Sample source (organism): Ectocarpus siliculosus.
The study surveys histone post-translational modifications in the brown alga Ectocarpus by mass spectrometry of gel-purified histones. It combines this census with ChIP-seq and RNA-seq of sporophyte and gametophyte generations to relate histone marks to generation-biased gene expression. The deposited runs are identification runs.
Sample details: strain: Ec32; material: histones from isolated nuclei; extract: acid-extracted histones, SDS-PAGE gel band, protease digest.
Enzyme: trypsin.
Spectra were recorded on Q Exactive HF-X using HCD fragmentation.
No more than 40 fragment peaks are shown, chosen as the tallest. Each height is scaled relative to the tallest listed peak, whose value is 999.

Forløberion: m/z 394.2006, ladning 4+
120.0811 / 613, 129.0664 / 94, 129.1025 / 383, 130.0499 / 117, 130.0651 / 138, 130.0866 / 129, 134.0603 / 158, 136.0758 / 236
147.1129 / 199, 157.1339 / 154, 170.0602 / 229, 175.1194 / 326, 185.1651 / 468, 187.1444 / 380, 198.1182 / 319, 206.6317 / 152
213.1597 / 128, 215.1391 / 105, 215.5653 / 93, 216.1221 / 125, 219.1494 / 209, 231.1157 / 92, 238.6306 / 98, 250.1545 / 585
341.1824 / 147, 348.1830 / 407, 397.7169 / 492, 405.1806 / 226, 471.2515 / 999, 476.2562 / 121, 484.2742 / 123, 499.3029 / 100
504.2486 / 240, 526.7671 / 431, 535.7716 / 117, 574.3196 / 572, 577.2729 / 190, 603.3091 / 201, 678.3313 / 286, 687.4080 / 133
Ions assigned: y(1)+ 175.12 | y(5)++ 348.18 | y(6)++ 397.72 | y(7)++ 471.25 | y(8)++ 535.77 | b(3)+ 405.18 | b(4)+ 504.25 | y(5)-NH3+ 678.33 | y(8)-H2O++ 526.77 | b(3)-CH4SO+ 341.18 | a(4)+ 476.26 | immonium F 120.08 | immonium Y 136.08
Candidate sequences:
- KEM[Oxidation]VEFVSNYRR: 0.99
Mass error: +0.9 ppm | Backbone bonds with an ion: 6 of 11 | From protein: Photosystem II 11 kDa protein (PSB, D8LJ72) | Position in protein: 139-150 | Protein's organism: Ectocarpus siliculosus | Precursor neutral mass: 1572.773 Da